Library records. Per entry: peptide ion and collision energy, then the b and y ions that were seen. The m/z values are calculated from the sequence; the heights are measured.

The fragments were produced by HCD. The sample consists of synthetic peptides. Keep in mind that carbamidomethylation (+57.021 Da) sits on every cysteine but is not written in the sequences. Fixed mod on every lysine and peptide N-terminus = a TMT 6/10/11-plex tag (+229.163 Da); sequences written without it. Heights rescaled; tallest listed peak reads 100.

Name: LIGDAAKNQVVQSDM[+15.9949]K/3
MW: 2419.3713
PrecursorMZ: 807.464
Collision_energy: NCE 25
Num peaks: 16
343.254 25 b1+
456.338 25 b2+
523.311 50 y2+
564.363 12 b7++
628.387 50 b4+
685.414 25 b9++
725.370 12 y4+
734.948 62 b10++
784.482 62 b11++
848.512 38 b12++
853.429 25 y5+
897.003 75 y12++
949.541 100 b14++
952.497 25 y6+
983.027 38 y14++
1039.569 38 y15++

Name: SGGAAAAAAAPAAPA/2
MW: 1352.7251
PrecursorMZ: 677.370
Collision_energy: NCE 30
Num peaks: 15
187.108 100 y2+
258.145 22 y3+
329.182 2 y4+
426.235 23 y5+
497.272 4 y6+
502.282 3 b4+
573.319 5 b5+
644.357 16 b6+
715.394 21 b7+
786.431 25 b8+
857.468 57 b9+
928.505 96 b10+
1025.558 3 b11+
1096.595 13 b12+
1167.632 21 b13+

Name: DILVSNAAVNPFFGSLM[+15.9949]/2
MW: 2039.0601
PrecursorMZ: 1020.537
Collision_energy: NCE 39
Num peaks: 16
166.053 72 y1+
279.137 34 y2+
345.197 48 b1+
366.169 7 y3+
423.191 3 y4+
458.281 53 b2+
570.259 8 y5+
571.365 100 b3+
670.434 83 b4+
757.466 28 b5+
814.380 4 y7+
871.509 39 b6+
942.546 51 b7+
1013.583 57 b8+
1112.651 18 b9+
1226.694 17 b10+

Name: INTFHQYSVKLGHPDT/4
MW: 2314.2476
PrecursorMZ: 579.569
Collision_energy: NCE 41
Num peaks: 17
120.066 11 y1+
235.092 13 y2+
332.145 65 y3+
343.254 29 b1+
421.740 27 b5++
457.297 32 b2+
485.769 52 b6++
558.345 98 b3+
559.656 19 b10+++
567.301 6 b7++
597.350 9 b11+++
610.817 5 b8++
616.357 12 b12+++
694.395 5 b14+++
705.413 100 b4+
842.472 26 b5+
970.531 4 b6+

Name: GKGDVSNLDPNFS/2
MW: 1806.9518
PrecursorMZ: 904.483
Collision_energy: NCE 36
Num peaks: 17
253.118 3 y2+
287.192 1 b1+
367.161 2 y3+
464.214 13 y4+
501.803 6 b6++
558.824 28 b7++
615.366 10 b8++
644.450 3 b2+
672.880 100 b9++
721.406 4 b10++
778.428 7 b11++
816.498 14 b4+
915.566 3 b5+
1002.598 2 b6+
1116.641 8 b7+
1229.725 2 b8+
1344.752 12 b9+

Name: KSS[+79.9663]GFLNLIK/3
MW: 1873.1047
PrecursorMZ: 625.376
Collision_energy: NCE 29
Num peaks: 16
294.218 13 b1++
337.734 11 b2++
376.276 73 y1+
421.233 28 b3++
449.744 5 b4++
489.360 79 y2+
517.334 4 y7++
523.278 79 b5++
579.820 100 b6++
602.444 47 y3+
636.841 67 b7++
693.383 58 b8++
716.487 68 y4+
749.925 25 b9++
829.571 30 y5+
1033.661 21 y7+

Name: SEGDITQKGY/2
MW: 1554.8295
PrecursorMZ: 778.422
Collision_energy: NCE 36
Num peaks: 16
317.202 17 b1+
446.245 25 b2+
503.266 6 b3+
596.361 29 y3+
618.293 100 b4+
659.374 29 b8++
687.885 16 b9++
724.419 17 y4+
731.377 22 b5+
825.467 24 y5+
832.425 17 b6+
938.551 24 y6+
960.484 15 b7+
1053.578 3 y7+
1110.599 12 y8+
1239.642 7 y9+

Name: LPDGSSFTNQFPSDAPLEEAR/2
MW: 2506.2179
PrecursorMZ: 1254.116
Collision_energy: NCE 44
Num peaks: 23
175.119 36 y1+
246.156 40 y2+
343.254 53 b1+
375.199 19 y3+
440.307 2 b2+
504.241 6 y4+
555.334 30 b3+
612.355 4 b4+
617.325 3 y5+
680.331 1 y12++
699.387 6 b5+
714.378 20 y6+
785.415 100 y7+
786.419 29 b6+
900.442 3 y8+
933.488 4 b7+
987.474 3 y9+
1034.536 2 b8+
1084.527 16 y10+
1148.578 6 b9+
1231.595 5 y11+
1276.637 3 b10+
1473.697 2 y13+

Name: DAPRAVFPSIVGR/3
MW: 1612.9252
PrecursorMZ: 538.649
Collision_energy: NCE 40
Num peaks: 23
175.119 52 y1+
232.140 12 y2+
314.692 15 y6++
331.209 11 y3+
335.198 37 b4++
345.197 59 b1+
370.716 6 b5++
416.234 54 b2+
420.250 10 b6++
444.293 11 y4+
493.785 13 b7++
513.287 6 b3+
531.325 34 y5+
542.311 5 b8++
585.827 29 b9++
599.856 4 y11++
628.378 100 y6+
635.375 24 y12++
642.369 15 b10++
720.414 5 b12++
775.446 21 y7+
874.515 7 y8+
945.552 11 y9+

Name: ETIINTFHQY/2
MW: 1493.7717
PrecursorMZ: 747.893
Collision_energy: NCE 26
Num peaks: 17
310.140 9 y2+
359.213 3 b1+
447.199 25 y3+
460.260 2 b2+
573.345 7 b3+
593.327 55 b8++
594.267 4 y4+
657.356 100 b9++
686.429 10 b4+
695.315 2 y5+
800.472 11 b5+
809.358 2 y6+
901.519 20 b6+
922.442 2 y7+
1048.588 45 b7+
1136.573 2 y9+
1185.646 14 b8+

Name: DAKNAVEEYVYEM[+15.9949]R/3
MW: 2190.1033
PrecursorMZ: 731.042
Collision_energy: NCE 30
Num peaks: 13
175.119 25 y1+
322.154 25 y2+
345.197 25 b1+
387.250 8 b3++
444.271 25 b4++
479.790 58 b5++
529.324 58 b6++
593.845 58 b7++
658.367 92 b8++
739.898 100 b9++
789.432 83 b10++
870.964 25 b11++
935.485 42 b12++

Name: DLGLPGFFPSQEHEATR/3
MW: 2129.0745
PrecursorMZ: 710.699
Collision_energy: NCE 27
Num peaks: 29
175.119 4 y1+
276.167 2 y2+
307.156 4 y5++
345.197 2 b1+
347.204 4 y3+
435.707 2 y7++
458.281 1 b2+
476.246 4 y4+
479.223 3 y8++
515.303 7 b3+
527.749 100 y9++
601.283 33 y10++
613.305 9 y5+
628.387 64 b4+
674.818 2 y11++
742.348 8 y6+
751.855 19 y13++
782.461 35 b6+
827.925 2 b13++
870.406 4 y7+
892.446 3 b14++
893.450 2 y16++
927.965 1 b15++
929.529 43 b7+
957.438 10 y8+
978.489 2 b16++
1054.491 69 y9+
1076.598 26 b8+
1201.560 5 y10+

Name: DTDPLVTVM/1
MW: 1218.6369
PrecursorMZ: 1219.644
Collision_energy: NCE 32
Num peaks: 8
345.197 6 b1+
446.245 5 b2+
561.272 100 b3+
658.325 8 b4+
771.409 39 b5+
870.477 34 b6+
971.525 18 b7+
1070.593 8 b8+